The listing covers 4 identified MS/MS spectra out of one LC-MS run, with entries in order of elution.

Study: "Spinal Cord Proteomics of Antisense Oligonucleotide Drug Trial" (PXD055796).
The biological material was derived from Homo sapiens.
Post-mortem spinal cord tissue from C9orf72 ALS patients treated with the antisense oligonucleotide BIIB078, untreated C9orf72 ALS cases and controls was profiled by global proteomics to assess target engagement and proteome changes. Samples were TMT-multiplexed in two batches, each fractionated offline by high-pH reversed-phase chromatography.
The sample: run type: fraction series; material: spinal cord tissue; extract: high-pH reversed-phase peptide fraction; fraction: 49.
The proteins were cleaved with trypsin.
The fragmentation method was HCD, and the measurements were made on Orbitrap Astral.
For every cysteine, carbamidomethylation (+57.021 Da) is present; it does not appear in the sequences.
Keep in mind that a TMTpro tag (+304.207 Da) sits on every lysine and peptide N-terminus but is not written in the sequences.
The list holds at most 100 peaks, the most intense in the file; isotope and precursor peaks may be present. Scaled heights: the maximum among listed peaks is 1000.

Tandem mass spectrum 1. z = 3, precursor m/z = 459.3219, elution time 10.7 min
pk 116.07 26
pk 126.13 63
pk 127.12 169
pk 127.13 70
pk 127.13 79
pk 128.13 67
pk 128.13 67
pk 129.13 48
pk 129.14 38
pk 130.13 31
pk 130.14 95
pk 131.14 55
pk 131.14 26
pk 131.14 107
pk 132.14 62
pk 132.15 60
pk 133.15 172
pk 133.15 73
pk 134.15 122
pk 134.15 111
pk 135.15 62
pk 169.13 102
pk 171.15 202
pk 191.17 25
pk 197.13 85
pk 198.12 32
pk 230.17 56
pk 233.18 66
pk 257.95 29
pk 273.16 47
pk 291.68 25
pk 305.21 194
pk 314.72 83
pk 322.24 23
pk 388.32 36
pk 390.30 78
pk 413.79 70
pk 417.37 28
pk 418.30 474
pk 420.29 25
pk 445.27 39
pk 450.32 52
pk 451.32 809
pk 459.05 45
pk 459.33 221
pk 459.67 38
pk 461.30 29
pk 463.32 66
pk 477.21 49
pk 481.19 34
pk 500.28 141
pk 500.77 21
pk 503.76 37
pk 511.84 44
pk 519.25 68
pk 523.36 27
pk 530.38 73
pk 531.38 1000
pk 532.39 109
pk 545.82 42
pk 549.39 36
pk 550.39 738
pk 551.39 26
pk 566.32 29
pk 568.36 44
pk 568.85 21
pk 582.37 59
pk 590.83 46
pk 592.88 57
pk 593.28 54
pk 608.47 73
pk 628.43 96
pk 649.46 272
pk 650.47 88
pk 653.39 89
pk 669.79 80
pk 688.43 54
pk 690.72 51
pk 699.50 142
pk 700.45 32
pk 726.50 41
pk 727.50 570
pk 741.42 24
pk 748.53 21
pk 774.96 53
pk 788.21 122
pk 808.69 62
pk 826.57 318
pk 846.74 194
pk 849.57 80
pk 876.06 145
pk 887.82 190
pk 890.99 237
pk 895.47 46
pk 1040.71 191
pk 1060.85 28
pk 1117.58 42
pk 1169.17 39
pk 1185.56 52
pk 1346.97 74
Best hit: IIPVVVK
How sure: 99%
Runners-up: none close
Formula: C54[13C]14H120N10[15N]4O14
Calculated monoisotopic mass: 1374.9460 Da
Bonds covered: 6 of 6
Assignments:
* 126.13 = reporter
* 127.12 = reporter
* 127.13 = reporter
* 127.13 = reporter
* 128.13 = reporter
* 128.13 = reporter
* 129.13 = reporter
* 129.14 = reporter
* 130.13 = reporter
* 130.14 = reporter
* 131.14 = reporter
* 131.14 = reporter
* 131.14 = reporter
* 132.14 = reporter
* 132.15 = reporter
* 133.15 = reporter
* 133.15 = reporter
* 134.15 = reporter
* 134.15 = reporter
* 135.15 = reporter
* 169.13 = internal-PV-CO
* 197.13 = internal-PV
* 305.21 = intact tag
* 390.30 = a1
* 418.30 = b1
* 451.32 = y1
* 531.38 = b2
* 532.39 = b2 iso1
* 550.39 = y2
* 551.39 = y2 iso1
* 628.43 = b3
* 649.46 = y3
* 699.50 = a4
* 727.50 = b4
* 748.53 = y4
* 826.57 = b5

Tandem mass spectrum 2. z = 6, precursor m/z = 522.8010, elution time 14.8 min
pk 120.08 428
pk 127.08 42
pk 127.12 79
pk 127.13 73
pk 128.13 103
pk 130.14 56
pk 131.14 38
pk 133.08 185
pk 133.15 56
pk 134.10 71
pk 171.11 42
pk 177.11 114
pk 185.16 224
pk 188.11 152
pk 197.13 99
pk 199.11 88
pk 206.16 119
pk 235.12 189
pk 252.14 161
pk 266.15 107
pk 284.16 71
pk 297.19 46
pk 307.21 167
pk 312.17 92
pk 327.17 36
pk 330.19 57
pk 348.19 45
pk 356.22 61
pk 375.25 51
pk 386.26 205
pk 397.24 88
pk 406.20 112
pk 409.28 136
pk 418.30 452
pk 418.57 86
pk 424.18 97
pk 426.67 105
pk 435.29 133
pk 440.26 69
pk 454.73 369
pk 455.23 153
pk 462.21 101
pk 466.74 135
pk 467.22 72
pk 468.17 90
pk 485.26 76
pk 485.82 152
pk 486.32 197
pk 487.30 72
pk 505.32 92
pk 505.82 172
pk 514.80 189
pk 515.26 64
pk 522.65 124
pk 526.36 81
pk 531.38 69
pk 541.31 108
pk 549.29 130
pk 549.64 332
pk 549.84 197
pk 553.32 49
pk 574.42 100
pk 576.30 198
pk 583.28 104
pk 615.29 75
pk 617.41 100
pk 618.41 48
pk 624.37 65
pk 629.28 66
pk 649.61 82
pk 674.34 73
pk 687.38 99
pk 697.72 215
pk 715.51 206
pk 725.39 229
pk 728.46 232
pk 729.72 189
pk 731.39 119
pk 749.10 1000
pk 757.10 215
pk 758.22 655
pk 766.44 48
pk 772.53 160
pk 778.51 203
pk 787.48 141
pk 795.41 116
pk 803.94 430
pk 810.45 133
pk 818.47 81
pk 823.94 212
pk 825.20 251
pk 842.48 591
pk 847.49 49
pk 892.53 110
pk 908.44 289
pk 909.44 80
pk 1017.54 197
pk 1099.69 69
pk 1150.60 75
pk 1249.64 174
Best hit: IIALGPTGAQFLSPVIVEIPHFASHGR
How sure: 90%
Runners-up: none close
Formula: C140[13C]7H232N36[15N]2O37
Calculated monoisotopic mass: 3130.7616 Da
Bonds covered: 11 of 26
Assignments:
* 120.08 = F immonium
* 127.12 = reporter
* 127.13 = reporter
* 128.13 = reporter
* 130.14 = reporter
* 131.14 = reporter
* 133.15 = reporter
* 266.15 = internal-SPV-H2O
* 284.16 = internal-SPV
* 348.19 = internal-FLS
* 397.24 = internal-LSPV
* 406.20 = y7^2
* 409.28 = internal-PVIV
* 418.30 = b1
* 454.73 = y8^2
* 455.23 = internal-PTGAQ
* 531.38 = b2
* 549.29 = y15^3
* 574.42 = a3
* 674.34 = y6
* 715.51 = b4
* 731.39 = y13^2
* 772.53 = b5
* 908.44 = y8
* 909.44 = y8 iso1
* 1017.54 = y18^2
* 1249.64 = y11

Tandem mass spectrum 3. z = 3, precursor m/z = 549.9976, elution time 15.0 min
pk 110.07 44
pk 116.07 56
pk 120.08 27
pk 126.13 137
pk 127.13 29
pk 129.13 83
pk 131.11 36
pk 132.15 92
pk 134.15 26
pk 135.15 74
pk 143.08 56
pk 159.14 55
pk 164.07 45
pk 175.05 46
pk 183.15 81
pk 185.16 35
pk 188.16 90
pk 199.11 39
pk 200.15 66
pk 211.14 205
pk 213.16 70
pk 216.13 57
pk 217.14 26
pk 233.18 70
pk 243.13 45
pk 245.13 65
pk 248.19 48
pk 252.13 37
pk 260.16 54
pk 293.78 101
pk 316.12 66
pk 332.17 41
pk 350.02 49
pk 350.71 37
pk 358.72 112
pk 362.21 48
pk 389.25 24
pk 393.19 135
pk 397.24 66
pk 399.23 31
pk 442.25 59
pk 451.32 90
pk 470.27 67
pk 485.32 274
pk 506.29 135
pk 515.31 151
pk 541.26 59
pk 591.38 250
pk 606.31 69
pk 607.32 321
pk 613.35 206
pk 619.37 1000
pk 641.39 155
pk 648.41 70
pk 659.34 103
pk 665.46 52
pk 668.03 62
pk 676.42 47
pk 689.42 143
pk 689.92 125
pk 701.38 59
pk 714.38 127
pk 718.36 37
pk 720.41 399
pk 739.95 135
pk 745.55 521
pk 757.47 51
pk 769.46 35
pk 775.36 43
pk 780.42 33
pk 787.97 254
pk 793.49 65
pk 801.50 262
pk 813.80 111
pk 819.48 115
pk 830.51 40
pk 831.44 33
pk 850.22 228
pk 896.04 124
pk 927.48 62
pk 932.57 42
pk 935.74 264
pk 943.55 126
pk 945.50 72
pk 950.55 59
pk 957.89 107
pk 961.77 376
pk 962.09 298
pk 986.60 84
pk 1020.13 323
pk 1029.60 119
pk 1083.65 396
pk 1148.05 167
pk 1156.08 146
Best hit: SGGLPLVLSMLTR
How sure: 99%
Runners-up: none close
Formula: C67[13C]7H131N17[15N]2O20S
Calculated monoisotopic mass: 1646.9714 Da
Bonds covered: 7 of 12
Assignments:
* 126.13 = reporter
* 127.13 = reporter
* 129.13 = reporter
* 132.15 = reporter
* 134.15 = reporter
* 135.15 = reporter
* 252.13 = y4-NH3^2
* 389.25 = y3
* 506.29 = b3
* 515.31 = y9^2
* 591.38 = a4
* 607.32 = y5
* 619.37 = b4
* 720.41 = y6
* 819.48 = y7
* 932.57 = y8
* 1029.60 = y9

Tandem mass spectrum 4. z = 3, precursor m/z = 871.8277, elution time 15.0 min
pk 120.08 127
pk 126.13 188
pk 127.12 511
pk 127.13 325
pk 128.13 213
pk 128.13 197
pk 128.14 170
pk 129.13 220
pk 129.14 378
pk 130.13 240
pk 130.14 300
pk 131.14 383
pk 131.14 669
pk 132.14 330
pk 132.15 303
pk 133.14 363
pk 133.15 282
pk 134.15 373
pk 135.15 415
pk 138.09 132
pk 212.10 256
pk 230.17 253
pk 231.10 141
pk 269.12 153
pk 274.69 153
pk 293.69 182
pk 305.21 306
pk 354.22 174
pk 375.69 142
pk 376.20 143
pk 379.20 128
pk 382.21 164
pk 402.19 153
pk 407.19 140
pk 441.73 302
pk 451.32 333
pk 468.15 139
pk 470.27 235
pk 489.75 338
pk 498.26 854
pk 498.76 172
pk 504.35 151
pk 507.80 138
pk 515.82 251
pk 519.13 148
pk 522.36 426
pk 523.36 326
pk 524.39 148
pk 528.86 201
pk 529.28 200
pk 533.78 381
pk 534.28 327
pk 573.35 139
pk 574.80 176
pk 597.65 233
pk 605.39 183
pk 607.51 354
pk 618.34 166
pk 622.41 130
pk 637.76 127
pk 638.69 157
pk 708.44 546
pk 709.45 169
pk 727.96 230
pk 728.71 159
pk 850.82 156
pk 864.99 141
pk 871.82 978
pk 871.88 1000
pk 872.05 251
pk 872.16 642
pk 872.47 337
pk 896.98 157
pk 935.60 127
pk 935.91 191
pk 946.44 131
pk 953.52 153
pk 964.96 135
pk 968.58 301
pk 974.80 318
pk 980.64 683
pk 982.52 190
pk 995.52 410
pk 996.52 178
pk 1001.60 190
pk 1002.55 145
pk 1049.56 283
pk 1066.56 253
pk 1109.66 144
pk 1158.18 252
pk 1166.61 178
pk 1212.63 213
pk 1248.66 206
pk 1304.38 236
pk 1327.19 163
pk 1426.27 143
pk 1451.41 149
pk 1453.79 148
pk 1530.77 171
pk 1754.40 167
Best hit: M[+15.9949]TNTNLAVVFGPNLLWAK
How sure: 90%
Runners-up: none close
Formula: C108[13C]14H195N25[15N]4O31S
Calculated monoisotopic mass: 2612.4646 Da
Bonds covered: 6 of 17
Assignments:
* 120.08 = F immonium
* 126.13 = reporter
* 127.12 = reporter
* 127.13 = reporter
* 128.13 = reporter
* 128.13 = reporter
* 128.14 = reporter
* 129.13 = reporter
* 129.14 = reporter
* 130.13 = reporter
* 130.14 = reporter
* 131.14 = reporter
* 131.14 = reporter
* 132.14 = reporter
* 132.15 = reporter
* 133.14 = reporter
* 133.15 = reporter
* 134.15 = reporter
* 135.15 = reporter
* 305.21 = intact tag
* 451.32 = y1
* 522.36 = y2
* 573.35 = y7^2
* 708.44 = y3
* 709.45 = y3 iso1
* 871.82 = prec^3
* 872.16 = prec^3 iso1
* 995.52 = b6
* 996.52 = b6 iso1
* 1002.55 = b7-CH4SO
* 1066.56 = b7